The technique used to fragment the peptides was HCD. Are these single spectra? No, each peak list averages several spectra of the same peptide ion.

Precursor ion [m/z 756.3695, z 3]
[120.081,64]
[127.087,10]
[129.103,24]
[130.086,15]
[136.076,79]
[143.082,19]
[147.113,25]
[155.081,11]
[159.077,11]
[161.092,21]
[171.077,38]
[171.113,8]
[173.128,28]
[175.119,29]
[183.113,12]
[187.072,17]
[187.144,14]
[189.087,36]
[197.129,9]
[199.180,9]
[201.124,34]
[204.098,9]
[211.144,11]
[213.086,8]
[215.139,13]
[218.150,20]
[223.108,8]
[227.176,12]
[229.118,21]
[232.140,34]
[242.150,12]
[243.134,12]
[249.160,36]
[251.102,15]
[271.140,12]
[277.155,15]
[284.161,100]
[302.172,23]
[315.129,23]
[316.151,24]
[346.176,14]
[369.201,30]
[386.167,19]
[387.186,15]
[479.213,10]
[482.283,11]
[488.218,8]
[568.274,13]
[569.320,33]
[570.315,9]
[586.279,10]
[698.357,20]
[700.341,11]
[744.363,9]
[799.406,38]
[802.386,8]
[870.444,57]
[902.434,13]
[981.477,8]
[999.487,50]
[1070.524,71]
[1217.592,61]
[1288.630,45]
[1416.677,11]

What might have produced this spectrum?
STLYSLDAQAFAEATESLHGR
Conf.: 99%

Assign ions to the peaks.
175.119 y1 +R
232.140 y2 +G
369.201 y3 +H
482.283 y4 +L
569.320 y5 +S
698.357 y6 +E
799.406 y7 +T
870.444 y8 +A
999.487 y9 +E
1070.524 y10 +A
1217.592 y11 +F
1288.630 y12 +A
1416.677 y13 +Q
744.363 y14(2+) +A
189.087 b2 +ST
302.172 b3 +L
981.477 y9-H2O
700.341 y13-NH3(2+)
171.077 b2-H2O
284.161 b3-H2O
161.092 a2
159.077 internal DA-CO
173.128 internal SL-CO
183.113 internal SL-H2O
187.072 internal DA
187.144 internal TL-CO
197.129 internal TL-H2O
201.124 internal SL
215.139 internal TL
223.108 internal YS-CO
229.118 internal LD
249.160 internal LY-CO
251.102 internal YS
271.140 internal AQA
277.155 internal LY
315.129 internal DAQ
316.151 internal SLD
386.167 internal DAQA
387.186 internal SLDA
479.213 internal YSLD
120.081 imm F
136.076 imm Y
570.315 y5 13C

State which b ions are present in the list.
b2 and b3.

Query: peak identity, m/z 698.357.
The ion observed at m/z 698.357 is y6. It represents the last 6 residues (ESLHGR), charge 1+.

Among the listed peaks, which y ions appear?
y1, y2, y3, y4, y5, y6, y7, y8, y9, y10, y11, y12, y13 and y14.